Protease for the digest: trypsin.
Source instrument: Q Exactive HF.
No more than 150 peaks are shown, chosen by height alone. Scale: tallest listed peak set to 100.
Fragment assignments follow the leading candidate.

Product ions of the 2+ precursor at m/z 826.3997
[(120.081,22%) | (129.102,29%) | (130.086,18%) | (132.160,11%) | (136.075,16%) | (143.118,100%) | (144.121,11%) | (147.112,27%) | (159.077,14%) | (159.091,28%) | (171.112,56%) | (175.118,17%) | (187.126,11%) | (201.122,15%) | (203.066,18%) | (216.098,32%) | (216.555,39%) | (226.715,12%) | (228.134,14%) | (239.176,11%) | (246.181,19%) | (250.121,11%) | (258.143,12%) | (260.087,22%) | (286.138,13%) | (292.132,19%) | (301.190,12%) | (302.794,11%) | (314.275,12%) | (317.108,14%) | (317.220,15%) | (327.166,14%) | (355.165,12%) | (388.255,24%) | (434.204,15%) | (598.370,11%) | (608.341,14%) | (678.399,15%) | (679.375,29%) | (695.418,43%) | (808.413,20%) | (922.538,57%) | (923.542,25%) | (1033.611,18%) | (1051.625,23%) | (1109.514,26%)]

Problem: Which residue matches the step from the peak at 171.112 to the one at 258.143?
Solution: The spacing comes out at 87.031. That corresponds to serine (S), residue mass 87.032.

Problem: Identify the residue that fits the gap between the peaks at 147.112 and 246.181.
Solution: The gap equals 99.069 and corresponds to valine (V), which has a residue mass of 99.068.

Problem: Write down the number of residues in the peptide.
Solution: 16 residues long.

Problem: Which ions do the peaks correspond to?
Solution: 129.102 [y1-H2O]; 130.086 [y1-NH3]; 136.075 [imm. Y]; 143.118 [a2]; 144.121 [a2 13C]; 147.112 [y1]; 159.091 [imm. W]; 171.112 [b2]; 201.122 [internal IS]; 203.066 [internal SD]; 246.181 [y2]; 258.143 [b3]; 260.087 [internal SDG]; 286.138 [internal DGI]; 317.220 [y3]; 355.165 [b4-H2O]; 388.255 [y4]; 608.341 [y6]; 679.375 [y7]; 808.413 [y8]; 1109.514 [y10]

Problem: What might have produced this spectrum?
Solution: GISDGIDWEAGYAAVK (prob. 99%)

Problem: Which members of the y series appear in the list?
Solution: y1, y2, y3, y4, y6, y7, y8 and y10.

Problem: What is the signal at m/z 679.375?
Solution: For m/z 679.375, the assignment is y7: the last 7 residues (AGYAAVK), charge 1+.

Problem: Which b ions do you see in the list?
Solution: b2 and b3.